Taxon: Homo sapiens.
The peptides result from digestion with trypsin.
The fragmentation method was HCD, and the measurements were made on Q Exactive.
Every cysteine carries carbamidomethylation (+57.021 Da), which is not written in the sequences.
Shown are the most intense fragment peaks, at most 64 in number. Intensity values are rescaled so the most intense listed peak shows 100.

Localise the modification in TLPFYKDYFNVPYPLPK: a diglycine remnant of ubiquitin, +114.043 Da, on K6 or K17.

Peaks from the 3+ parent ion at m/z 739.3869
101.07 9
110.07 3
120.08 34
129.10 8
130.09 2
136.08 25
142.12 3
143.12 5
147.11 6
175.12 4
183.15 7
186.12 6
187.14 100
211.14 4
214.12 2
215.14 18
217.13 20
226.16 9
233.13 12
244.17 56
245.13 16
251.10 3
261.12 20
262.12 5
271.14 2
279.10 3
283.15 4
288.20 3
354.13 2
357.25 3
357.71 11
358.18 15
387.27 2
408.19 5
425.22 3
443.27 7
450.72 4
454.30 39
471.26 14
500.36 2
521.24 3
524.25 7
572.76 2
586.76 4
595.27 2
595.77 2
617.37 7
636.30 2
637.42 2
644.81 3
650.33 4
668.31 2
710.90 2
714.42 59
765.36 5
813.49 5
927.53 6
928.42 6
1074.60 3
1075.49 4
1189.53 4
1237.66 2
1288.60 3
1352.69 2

Modification at K6 explains y2+ at 244.17, y4+ at 454.30 and y6+ at 714.42; modification at K17 does not. Modified at K6: TLPFYK[GG]DYFNVPYPLPK.

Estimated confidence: 99%
Identified fragments:
120.08,imm F
129.10,y1-H2O+
130.09,y1-NH3+
136.08,imm Y
147.11,y1+
183.15,internal-LP-CO
186.12,internal-NV-CO
187.14,a2+
211.14,internal-LP
214.12,internal-NV
215.14,b2+
217.13,internal-PF-CO
226.16,y2-H2O+
233.13,internal-PY-CO
244.17,y2+
245.13,internal-PF
251.10,internal-DY-CO
261.12,internal-PY
262.12,internal-FN
279.10,internal-DY
357.25,y3+
357.71,y6++
358.18,internal-PYP
408.19,internal-PFY
454.30,y4+
471.26,internal-PYPL
521.24,internal-YK[GG]D
524.25,internal-YFNV
617.37,y5+
650.33,internal-PFYK[GG]
668.31,internal-FYK[GG]D
714.42,y6+
765.36,internal-PFYK[GG]D
813.49,y7+
927.53,y8+
928.42,internal-PFYK[GG]DY
1074.60,y9+
1237.66,y10+
1352.69,y11+